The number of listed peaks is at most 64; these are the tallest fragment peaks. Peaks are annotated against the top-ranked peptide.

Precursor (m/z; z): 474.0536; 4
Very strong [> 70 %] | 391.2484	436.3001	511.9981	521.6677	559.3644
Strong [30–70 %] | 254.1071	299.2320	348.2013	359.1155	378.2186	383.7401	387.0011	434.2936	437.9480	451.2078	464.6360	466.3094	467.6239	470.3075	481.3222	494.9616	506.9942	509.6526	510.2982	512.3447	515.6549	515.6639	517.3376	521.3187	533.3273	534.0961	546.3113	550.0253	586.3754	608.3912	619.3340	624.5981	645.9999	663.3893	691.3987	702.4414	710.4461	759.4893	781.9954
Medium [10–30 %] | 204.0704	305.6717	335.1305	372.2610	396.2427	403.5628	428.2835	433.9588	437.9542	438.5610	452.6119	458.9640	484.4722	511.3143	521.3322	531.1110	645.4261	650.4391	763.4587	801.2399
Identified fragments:
b7 2+ 436.3001
b14 3+ 521.3322
Call: KVRKIFVGTKGIPHLVT
Confidence: low

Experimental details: Sampled organism(s): Mus musculus. Conditions of this sample: material: liver; extract: endogenous peptide extract. Protease: none. The instrument was timsTOF HT.